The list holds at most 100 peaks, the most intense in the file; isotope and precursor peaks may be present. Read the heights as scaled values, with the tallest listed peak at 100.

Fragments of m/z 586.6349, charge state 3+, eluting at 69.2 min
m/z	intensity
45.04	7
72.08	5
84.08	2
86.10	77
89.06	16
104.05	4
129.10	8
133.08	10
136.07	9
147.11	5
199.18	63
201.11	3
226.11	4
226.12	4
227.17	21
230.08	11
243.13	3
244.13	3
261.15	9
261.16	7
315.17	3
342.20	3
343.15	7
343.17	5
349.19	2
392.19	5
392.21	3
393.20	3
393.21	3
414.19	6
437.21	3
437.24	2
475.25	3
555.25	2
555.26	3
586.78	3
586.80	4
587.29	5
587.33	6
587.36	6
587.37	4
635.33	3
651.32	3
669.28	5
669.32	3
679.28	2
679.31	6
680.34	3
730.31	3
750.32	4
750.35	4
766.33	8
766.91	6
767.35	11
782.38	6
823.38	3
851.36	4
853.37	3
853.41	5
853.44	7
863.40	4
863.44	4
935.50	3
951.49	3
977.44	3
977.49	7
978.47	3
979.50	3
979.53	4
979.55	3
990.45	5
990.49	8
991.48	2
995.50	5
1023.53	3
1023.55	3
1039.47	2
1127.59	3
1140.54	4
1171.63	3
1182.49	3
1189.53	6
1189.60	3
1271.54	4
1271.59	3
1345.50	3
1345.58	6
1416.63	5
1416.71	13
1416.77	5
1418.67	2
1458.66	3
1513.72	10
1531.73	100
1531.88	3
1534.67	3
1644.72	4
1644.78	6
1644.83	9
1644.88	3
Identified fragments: 1531.73 y14; 86.10 imm L/I; 199.18 a2; 227.17 b2; 1416.71 y13; 230.08 int DGG; 1513.72 y14-18; 261.15 y2; 1644.83 y15; 990.49 y8; 129.10 y1-18; 782.38 y6; 392.19 y3; 147.11 y1; 853.41 y7; 104.05 imm M; 342.20 b3; 555.26 y4; 669.32 y5; 244.13 y2-17; 680.34 y12^2; 1189.60 y10; 84.08 imm K-17
Best match: LIDGGLAQHALNYMNK
Chance of being right: 99%
Modifications: none
Share of listed intensity explained: 53%
Backbone bonds with an ion: 13 of 15
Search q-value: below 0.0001
Protein: Dihydrolipoamide acetyltransferase component of pyruvate dehydrogenase complex (Lreu_0633, A5VJ74)
Species: Limosilactobacillus reuteri
Precursor neutral mass: 1756.883 Da
Order not shown by the fragments: G5-L6, A7-Q8

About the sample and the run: Cells removed by repeated centrifugation and 0.45 µm filtration; vesicles pelleted by ultracentrifugation. Pellets lysed by pressure in n-propanol/ammonium bicarbonate; pressure-cycling trypsin digestion; C18 nano-LC 180 min gradient, TripleTOF 5600 data-dependent MS/MS. Recorded for this sample: organism: Lactobacillus reuteri; strain: ATCC 23272; material: cell pellet; time: 60 h growth; medium: MRS broth, anaerobic. Enzymatic digestion was performed using trypsin. The instrument used was TripleTOF 5600.